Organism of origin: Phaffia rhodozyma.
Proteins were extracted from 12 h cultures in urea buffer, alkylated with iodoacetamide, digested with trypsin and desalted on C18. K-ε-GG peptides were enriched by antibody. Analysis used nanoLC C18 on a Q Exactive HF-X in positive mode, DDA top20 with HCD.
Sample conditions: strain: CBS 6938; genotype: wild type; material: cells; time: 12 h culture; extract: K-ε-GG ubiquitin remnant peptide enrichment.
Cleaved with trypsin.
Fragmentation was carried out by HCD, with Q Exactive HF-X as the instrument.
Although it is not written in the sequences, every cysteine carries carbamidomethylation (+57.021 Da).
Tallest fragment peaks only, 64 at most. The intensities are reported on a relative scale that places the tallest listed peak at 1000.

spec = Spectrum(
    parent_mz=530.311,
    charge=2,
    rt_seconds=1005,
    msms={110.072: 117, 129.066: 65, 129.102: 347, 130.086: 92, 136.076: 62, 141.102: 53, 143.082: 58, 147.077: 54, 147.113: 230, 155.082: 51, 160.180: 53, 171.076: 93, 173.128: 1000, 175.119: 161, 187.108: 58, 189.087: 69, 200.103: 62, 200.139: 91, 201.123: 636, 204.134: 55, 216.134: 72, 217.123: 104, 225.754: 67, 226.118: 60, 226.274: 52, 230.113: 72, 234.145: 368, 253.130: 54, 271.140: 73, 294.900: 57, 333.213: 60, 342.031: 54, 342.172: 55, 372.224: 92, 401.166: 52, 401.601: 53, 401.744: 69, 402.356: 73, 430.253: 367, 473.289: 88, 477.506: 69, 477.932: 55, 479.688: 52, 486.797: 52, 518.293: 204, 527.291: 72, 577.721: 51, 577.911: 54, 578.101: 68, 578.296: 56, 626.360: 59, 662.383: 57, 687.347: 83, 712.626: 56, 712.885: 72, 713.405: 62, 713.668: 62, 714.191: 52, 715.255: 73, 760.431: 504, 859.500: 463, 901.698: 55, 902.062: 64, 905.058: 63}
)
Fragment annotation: 129.102 y1-H2O, 130.086 y1-NH3, 147.113 y1, 173.128 a2, 187.108 internal-VS, 201.123 b2, 216.134 y2-H2O, 234.145 y2, 333.213 y3, 430.253 y7++, 486.797 y8++, 518.293 y5, 527.291 internal-VK[GG]NA, 760.431 y6, 859.500 y7
Top hit: SLVK[GG]NAVSK 99%
Formula: C45H82N14O15 | Monoisotopic mass: 1058.6084 Da | Bonds covered: 7 of 8 | From protein: Protein transport protein SFT2 (A0A0F7SUW5) | Precursor neutral mass: 1058.607 Da